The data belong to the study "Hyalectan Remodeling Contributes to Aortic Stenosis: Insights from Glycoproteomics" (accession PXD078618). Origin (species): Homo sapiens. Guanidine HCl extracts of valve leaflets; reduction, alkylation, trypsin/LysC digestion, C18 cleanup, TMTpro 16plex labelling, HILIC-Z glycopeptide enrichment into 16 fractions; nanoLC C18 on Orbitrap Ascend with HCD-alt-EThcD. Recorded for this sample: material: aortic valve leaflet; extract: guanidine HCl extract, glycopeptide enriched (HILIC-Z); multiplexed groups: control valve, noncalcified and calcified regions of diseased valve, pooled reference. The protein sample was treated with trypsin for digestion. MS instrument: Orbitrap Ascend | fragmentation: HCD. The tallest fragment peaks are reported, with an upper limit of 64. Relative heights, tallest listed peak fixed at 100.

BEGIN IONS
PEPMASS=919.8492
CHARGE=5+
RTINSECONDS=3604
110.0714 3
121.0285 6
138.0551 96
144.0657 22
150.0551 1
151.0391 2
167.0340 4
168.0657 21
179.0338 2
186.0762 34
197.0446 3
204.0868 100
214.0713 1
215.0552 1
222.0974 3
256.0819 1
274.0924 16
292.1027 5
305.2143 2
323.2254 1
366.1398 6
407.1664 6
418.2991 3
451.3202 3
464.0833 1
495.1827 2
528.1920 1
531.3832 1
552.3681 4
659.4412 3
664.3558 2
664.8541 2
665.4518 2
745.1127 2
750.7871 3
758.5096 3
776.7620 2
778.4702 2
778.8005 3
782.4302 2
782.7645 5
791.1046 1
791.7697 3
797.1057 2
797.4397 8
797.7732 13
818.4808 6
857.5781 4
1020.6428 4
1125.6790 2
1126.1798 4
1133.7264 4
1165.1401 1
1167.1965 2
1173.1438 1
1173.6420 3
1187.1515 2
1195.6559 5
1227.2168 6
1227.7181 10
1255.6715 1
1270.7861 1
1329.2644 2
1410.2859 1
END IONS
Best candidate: [TMTpro]-LLQVVYLHSNNITK[TMTpro] carrying about 2345 Da of N-glycan of unsettled composition (confidence 0.90)
Measured neutral mass: 4594.210 Da
Identified fragments: 451.3202: y1, 552.3681: y2, 665.4518: y3, 418.2991: b1, 531.3832: b2, 659.4412: b3, 758.5096: b4, 857.5781: b5, 1020.6428: b6, 1133.7264: b7, 1270.7861: b8, 138.0551: oxonium HexNAc fragment, 144.0657: oxonium HexNAc fragment, 168.0657: oxonium HexNAc-2H2O, 186.0762: oxonium HexNAc-H2O, 204.0868: oxonium HexNAc, 274.0924: oxonium NeuAc-H2O, 292.1027: oxonium NeuAc, 366.1398: oxonium HexHexNAc, 528.1920: oxonium Hex2HexNAc, 750.7871: Y0³⁺, 818.4808: Y1³⁺, 1125.6790: Y0²⁺, 1227.2168: Y1²⁺, 110.0714: imm H, 305.2143: whole tag, 1126.1798: Y0²⁺ isotope, 1227.7181: Y1²⁺ isotope